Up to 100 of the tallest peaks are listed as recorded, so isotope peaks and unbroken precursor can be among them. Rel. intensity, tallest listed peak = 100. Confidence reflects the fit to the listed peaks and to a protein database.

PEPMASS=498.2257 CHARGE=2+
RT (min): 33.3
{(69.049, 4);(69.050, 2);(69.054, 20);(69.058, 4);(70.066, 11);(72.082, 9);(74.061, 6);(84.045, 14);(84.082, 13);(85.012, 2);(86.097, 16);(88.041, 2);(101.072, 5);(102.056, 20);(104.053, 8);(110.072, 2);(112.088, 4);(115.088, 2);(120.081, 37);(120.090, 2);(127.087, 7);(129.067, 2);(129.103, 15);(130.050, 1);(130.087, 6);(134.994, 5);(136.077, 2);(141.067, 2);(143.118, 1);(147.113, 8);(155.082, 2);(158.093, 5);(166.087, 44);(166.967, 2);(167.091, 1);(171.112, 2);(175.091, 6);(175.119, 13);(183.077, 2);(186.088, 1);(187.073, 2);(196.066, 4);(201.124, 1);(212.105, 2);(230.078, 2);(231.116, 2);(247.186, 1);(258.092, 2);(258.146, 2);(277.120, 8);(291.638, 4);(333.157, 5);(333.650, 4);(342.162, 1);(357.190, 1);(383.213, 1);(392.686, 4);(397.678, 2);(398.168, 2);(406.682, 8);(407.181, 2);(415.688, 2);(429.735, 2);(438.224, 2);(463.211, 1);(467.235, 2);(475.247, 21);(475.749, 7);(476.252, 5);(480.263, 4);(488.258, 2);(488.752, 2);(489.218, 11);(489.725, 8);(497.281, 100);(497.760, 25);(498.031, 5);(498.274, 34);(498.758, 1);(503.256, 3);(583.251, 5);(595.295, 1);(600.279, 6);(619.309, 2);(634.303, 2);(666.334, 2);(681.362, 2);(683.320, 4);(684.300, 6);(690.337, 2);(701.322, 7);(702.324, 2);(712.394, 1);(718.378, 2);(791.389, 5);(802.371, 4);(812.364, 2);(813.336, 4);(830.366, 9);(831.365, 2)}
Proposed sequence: QAREDTEF (confidence 80%); alternatively something unlisted (confidence 20%)
Neutral mass: 994.437 Da
Marked peaks: T immonium (74.061), E-H2O immonium (84.045), D immonium (88.041), a1 (101.072), E immonium (102.056), R-NH3 immonium (112.088), F immonium (120.081), y1 (166.087), y1 13C (167.091), b2-NH3 (183.077), y2-H2O (277.120), b5-H2O²⁺ (291.638), b6-H2O²⁺ (342.162), ARE internal (357.190), b7-H2O²⁺ (406.682), b7-H2O²⁺ 13C (407.181), b7²⁺ (415.688), b4-H2O (467.235), p-H2O²⁺ (489.218), b5-NH3 (583.251), b5 (600.279), b6-NH3 (684.300), b6 (701.322), b6 13C (702.324), a7 (802.371), b7-NH3 (813.336), b7 (830.366), b7 13C (831.365)

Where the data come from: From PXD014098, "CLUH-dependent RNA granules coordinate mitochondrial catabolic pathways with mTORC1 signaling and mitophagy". This one is from Mus musculus. Experimental condition: material: primary hepatocytes; genotype: liver-specific Cluh knockout. The protein sample was treated with trypsin for digestion. Recorded with HCD fragmentation (instrument: Q Exactive).